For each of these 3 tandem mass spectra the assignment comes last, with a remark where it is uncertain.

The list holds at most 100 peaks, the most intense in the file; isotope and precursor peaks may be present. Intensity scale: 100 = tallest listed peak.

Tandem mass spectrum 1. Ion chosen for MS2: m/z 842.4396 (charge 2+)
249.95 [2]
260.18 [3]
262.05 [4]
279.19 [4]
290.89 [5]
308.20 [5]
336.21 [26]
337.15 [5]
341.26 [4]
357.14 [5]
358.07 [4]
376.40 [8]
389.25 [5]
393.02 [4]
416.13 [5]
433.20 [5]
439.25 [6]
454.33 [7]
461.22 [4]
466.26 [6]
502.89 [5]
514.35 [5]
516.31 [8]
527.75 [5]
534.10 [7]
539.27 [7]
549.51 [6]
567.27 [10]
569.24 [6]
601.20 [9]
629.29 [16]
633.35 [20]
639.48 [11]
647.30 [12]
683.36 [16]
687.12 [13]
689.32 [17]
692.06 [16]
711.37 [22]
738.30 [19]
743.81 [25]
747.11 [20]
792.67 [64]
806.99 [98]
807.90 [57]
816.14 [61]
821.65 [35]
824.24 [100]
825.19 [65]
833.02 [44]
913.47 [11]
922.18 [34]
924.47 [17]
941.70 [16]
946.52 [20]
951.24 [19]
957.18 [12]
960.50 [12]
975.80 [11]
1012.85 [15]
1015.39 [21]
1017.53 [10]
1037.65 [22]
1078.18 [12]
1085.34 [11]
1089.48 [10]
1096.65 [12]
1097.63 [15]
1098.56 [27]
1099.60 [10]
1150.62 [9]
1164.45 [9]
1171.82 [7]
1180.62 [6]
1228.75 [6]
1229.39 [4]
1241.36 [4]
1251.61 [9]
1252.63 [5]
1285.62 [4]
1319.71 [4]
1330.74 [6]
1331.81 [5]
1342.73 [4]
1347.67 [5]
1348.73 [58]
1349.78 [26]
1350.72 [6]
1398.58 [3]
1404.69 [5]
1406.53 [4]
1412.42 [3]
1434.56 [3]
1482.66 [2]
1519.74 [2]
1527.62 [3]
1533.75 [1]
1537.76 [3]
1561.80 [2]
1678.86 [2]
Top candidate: (fo)-GIHPTIIADSFQSAAK, probability 85%; alternatively other, probability 15%
Formula: C75H118N20O24
Precursor error: +1.1 ppm
Backbone bonds with an ion: 8 of 15
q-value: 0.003
Fragment annotation: y13 (1348.73); prec-H2O^2 (833.02); b3 (336.21); y13 iso1 (1349.78); y10 (1037.65); b9 (946.52); y6-H2O (633.35); y7 (738.30); y9 (924.47); b6-H2O (629.29); b6 (647.30); y11 (1150.62); y12 (1251.61); b5-H2O (516.31); y13-H2O (1330.74); b11 (1180.62); b4 (433.20); y12 iso1 (1252.63); y13-H2O iso1 (1331.81); a3 (308.20); b15 (1537.76); b15-H2O (1519.74)

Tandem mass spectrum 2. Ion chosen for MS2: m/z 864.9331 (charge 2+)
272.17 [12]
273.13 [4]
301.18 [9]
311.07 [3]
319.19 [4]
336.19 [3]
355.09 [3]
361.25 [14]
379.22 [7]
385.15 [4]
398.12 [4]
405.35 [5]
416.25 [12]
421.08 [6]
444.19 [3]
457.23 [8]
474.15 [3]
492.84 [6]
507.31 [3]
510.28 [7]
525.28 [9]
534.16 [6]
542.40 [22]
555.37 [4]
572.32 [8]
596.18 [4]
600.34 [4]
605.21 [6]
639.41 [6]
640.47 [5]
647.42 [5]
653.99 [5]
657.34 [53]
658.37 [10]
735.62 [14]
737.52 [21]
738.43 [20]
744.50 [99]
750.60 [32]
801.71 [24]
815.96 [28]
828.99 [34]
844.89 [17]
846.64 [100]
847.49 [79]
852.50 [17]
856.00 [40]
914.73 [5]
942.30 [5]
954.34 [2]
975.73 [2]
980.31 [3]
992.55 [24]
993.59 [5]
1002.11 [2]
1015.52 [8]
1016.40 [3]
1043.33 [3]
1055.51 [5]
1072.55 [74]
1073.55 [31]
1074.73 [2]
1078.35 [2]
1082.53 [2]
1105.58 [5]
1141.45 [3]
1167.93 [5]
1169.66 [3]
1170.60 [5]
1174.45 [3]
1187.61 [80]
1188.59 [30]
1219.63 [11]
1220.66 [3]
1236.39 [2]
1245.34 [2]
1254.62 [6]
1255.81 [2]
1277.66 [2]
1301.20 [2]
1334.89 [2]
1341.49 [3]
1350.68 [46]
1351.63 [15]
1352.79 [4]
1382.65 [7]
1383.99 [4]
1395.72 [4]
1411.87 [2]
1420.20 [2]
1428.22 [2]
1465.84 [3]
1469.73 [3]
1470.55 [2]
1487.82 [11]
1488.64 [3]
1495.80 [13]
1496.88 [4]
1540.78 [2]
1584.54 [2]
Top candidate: LKHYN(deam)GYDINYISK, probability 99%
Formula: C80H117N19O24
Precursor error: -0.1 ppm
Backbone bonds with an ion: 11 of 13
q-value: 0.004
Fragment annotation: y12^2 (744.50); y10 (1187.61); y9 (1072.55); b5 (657.34); y11 (1350.68); prec-H2O^2 (856.00); y9 iso1 (1073.55); y10 iso1 (1188.59); b8 (992.55); b4 (542.40); y6 (737.52); y7 (852.50); y11 iso1 (1351.63); y12-H2O^2 (735.62); b3-H2O (361.25); b12 (1495.80); b10 (1219.63); y12 (1487.82); b5 iso1 (658.37); b4-NH3 (525.28); y8 (1015.52); y4 (510.28); b3 (379.22); b11 (1382.65); b5-H2O (639.41); b9 (1105.58); b8 iso1 (993.59); y10-NH3 (1170.60); y9-NH3 (1055.51); b12 iso1 (1496.88); y12 iso1 (1488.64); y8 iso1 (1016.40); y12-H2O (1469.73); y10-H2O (1169.66); b10 iso1 (1220.66); y12-H2O iso1 (1470.55)

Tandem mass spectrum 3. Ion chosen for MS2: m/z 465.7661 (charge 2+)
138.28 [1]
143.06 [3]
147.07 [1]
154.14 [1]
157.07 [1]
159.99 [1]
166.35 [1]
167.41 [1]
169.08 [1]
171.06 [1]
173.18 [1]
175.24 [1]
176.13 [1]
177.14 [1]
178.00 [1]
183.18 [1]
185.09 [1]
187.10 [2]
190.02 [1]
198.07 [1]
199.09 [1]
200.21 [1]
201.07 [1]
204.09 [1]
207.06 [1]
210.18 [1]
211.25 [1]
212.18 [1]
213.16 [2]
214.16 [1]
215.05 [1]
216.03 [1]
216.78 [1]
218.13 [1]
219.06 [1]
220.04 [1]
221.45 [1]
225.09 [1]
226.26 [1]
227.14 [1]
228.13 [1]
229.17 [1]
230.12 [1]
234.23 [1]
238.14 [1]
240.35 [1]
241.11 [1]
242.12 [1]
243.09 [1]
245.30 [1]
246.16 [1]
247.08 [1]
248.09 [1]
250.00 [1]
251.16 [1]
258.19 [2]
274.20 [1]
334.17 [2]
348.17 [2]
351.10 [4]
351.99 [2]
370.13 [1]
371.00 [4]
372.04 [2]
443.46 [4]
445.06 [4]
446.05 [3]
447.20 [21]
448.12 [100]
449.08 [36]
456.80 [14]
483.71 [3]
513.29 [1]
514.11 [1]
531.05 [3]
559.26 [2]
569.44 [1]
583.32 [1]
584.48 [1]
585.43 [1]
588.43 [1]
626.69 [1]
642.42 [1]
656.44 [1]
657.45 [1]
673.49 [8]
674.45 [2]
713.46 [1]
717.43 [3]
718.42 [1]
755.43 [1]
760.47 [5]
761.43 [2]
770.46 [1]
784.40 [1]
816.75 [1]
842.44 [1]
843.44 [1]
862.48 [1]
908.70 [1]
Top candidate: (cam)-LSNVLEAK, probability 40%; alternatively other, probability 60%
Fragment annotation: prec-H2O^2 (456.80); y6 (673.49); y7 (760.47); a1 (143.06); y5 (559.26); b2 (258.19); y6 iso1 (674.45); y7 iso1 (761.43)

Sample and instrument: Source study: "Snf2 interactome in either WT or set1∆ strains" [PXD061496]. Material from Saccharomyces cerevisiae was analysed. Digestion of the proteins employed trypsin. The data come from Orbitrap Fusion. Low-resolution MS/MS; allow 0.5 m/z on fragment masses.